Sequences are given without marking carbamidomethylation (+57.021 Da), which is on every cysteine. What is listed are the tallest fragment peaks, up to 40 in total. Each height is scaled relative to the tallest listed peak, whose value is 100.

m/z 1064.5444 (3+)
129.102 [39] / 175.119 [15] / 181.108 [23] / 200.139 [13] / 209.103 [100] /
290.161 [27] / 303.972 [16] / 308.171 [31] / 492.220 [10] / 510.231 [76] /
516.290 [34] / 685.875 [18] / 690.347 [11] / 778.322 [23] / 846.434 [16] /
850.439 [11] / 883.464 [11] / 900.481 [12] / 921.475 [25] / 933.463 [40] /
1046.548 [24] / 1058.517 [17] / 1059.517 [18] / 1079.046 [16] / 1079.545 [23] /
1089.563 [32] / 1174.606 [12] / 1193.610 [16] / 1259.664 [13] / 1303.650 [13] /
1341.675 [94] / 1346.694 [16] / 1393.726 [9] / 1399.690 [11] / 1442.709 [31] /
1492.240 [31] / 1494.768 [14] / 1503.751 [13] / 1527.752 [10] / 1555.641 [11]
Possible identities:
- HAVSDPSILDSLDLNEDEREVLIN[Deamidated]NINR (75%)
Precursor neutral mass: 3190.611 Da
Peak identities: 175.119 y(1), 516.290 y(4), 685.875 y(11) 2+, 921.475 y(15) 2+, 1079.046 y(18) 2+, 1341.675 y(23) 2+, 1442.709 y(25) 2+, 1492.240 y(26) 2+, 1527.752 y(27) 2+, 209.103 b(2), 308.171 b(3), 510.231 b(5), 290.161 b(3)-H2O, 492.220 b(5)-H2O, 181.108 a(2), 1058.517 p-H2O 3+, 1079.545 y(18) 2+ isotope

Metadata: The sample comes from Homo sapiens. The sample: run type: blank. Protease for the digest: trypsin. Instrument: Q Exactive HF; fragmentation: HCD.